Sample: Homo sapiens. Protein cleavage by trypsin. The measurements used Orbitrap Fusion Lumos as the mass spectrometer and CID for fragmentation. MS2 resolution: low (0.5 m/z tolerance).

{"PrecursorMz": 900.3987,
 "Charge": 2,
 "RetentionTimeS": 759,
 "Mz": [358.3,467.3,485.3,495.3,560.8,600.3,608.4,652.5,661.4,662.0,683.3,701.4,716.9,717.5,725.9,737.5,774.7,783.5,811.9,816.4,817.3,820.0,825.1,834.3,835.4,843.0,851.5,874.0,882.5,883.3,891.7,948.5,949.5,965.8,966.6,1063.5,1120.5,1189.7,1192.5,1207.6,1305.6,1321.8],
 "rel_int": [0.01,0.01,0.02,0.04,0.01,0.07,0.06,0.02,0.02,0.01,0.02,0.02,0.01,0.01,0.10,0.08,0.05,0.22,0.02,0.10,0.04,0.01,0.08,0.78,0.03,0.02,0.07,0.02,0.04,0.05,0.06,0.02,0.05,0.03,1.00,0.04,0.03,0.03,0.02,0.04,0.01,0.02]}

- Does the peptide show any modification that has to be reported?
  Yes, modified as follows: a TMT 6/10/11-plex tag on the N-terminus.

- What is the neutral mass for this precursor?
  Mass (neutral) 1798.783 Da, computed as (m/z − 1.00728) × 2.

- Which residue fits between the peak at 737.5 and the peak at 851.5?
  gap=114.0; residue=asparagine (N); residue mass=114.0

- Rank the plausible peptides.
  [+229.1629]-QHLENDPGSNEDTD
ID confidence: secure

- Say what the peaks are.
  b6 at 966.6 | y8 at 834.3 | b12^2 at 783.5 | y8-H2O at 816.4 | b11^2 at 725.9 | b4 at 737.5 | b5 at 851.5 | b3 at 608.4 | b6-NH3 at 949.5 | b2 at 495.3 | b9 at 1207.6 | y10 at 1063.5 | b8 at 1120.5 | y8 13C at 835.4 | b9-H2O at 1189.7 | b6-H2O at 948.5 | b10^2 at 661.4 | b10 at 1321.8 | b1 at 358.3

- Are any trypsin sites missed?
  No missed sites.

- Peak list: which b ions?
  b1, b2, b3, b4, b5, b6, b8, b9, b10, b11 and b12.

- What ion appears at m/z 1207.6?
  You are looking at b9 at m/z 1207.6, which corresponds to the first 9 residues (QHLENDPGS), charge 1+.